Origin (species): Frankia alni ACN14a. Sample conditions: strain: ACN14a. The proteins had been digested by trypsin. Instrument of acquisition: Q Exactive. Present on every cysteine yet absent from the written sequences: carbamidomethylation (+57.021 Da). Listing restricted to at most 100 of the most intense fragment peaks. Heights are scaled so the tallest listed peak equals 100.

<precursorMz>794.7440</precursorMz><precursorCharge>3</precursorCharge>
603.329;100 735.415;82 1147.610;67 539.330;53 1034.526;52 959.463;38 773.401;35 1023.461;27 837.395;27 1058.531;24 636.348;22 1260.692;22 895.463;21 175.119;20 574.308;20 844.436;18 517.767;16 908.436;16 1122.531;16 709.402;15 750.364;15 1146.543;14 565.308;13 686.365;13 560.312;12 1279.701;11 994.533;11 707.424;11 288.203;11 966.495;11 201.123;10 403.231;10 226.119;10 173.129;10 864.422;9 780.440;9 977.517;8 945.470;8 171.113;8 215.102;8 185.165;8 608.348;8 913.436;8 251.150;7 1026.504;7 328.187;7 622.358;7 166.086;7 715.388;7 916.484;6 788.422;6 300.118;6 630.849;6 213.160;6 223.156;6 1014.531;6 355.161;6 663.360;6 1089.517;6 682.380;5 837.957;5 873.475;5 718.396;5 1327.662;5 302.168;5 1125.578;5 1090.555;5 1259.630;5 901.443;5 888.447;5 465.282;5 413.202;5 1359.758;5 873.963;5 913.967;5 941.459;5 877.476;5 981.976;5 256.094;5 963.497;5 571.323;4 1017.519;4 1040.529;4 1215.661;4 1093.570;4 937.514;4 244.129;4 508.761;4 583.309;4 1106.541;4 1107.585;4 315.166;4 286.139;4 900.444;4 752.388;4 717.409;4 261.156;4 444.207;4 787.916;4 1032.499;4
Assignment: GITNLHVPSDIIVDASM(+15.99)PAM(+15.99)IR [confident, 99%]
Chemical formula: C102H172N28O33S2
Share of listed intensity explained: 67%
Backbone bonds with an ion: 13 of 21
Protein match: Isocitrate dehydrogenase [NADP] (icd, Q0RKL6)
Position in protein: 335-356
Species: Frankia alni
Precursor neutral mass: 2381.210 Da
Order not fixed by the main ion series: G1-I2, T3-H6, P8-D10, P18-M20
Interpreted peaks: y(1) 175.119 | y(2) 288.203 | y(5) 603.329 | y(5)++ 302.168 | y(6) 750.364 | y(7) 837.395 | y(8) 908.436 | y(9) 1023.461 | y(10) 1122.531 | b(2) 171.113 | b(6) 636.348 | b(7) 735.415 | b(10) 1034.526 | b(10)++ 517.767 | b(11) 1147.610 | b(11)++ 574.308 | b(12) 1260.692 | b(12)++ 630.849 | b(13) 1359.758 | y(5)-CH4SO 539.330 | y(6)-CH4SO 686.365 | y(7)-CH4SO 773.401 | y(8)-CH4SO 844.436 | y(9)-CH4SO 959.463 | y(10)-CH4SO 1058.531 | b(7)-H2O 717.409 | b(10)-H2O++ 508.761 | b(11)-H2O++ 565.308 | a(6) 608.348 | a(7) 707.424 | internal-IV-CO 185.165 | internal-IV 213.160 | internal-VD 215.102 | internal-LH-CO 223.156 | internal-LH 251.150 | internal-VDA 286.139 | internal-PSD 300.118 | internal-IVD 328.187 | internal-PSDI 413.202